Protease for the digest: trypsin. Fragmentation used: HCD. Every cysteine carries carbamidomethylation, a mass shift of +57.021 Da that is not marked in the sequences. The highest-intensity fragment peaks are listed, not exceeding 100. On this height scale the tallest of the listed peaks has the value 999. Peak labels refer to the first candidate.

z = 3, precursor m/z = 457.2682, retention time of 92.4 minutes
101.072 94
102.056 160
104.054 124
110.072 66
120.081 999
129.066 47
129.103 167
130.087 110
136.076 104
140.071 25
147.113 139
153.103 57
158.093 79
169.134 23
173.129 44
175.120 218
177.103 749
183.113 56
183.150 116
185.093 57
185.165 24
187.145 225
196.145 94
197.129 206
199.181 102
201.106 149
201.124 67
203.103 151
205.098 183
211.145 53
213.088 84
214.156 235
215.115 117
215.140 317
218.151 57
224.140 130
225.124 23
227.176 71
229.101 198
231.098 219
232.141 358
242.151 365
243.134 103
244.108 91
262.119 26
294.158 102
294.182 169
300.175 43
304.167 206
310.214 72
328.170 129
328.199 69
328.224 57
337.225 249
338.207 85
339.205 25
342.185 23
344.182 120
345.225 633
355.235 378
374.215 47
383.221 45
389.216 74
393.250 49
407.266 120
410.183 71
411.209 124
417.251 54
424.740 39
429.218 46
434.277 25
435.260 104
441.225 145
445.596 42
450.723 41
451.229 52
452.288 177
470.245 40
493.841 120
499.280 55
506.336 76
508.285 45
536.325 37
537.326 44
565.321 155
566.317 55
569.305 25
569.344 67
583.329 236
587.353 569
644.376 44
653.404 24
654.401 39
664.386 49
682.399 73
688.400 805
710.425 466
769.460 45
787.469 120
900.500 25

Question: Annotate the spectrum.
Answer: {"a1": 101.07, "E immonium": 102.06, "M immonium": 104.05, "y1-NH3": 158.09, "int. VT-CO": 173.13, "y1": 175.12, "int. VT-H2O": 183.11, "int. IP-CO": 183.15, "int. II-CO": 199.18, "int. PM-CO": 201.11, "int. VT": 201.12, "int. TE-CO": 203.10, "int. IP": 211.15, "int. TE-H2O": 213.09, "a2": 214.16, "y2-NH3": 215.12, "int. EL-CO": 215.14, "b2-H2O": 224.14, "b2-NH3": 225.12, "int. II": 227.18, "int. PM": 229.10, "int. TE": 231.10, "y2": 232.14, "b2": 242.15, "int. EL": 243.13, "y5++": 294.18, "int. PMV": 328.17, "y3-NH3": 328.20, "b3-H2O": 337.23, "b3-NH3": 338.21, "int. IPM": 342.19, "int. TEL": 344.18, "y3": 345.23, "b3": 355.24, "int. PMVT": 429.22, "b4-H2O": 434.28, "b4-NH3": 435.26, "b4": 452.29, "y9-H2O++": 499.28, "y9++": 508.29, "b5-H2O": 565.32, "y5-H2O": 569.34, "b5": 583.33, "y5": 587.35, "a6": 654.40, "b6-H2O": 664.39, "b6": 682.40, "y6": 688.40, "y7-H2O": 769.46, "y7": 787.47, "y8-H2O": 900.50}

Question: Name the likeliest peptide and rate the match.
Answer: QIIPMVTELIGR [99%]

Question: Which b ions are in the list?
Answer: b2, b3, b4, b5 and b6.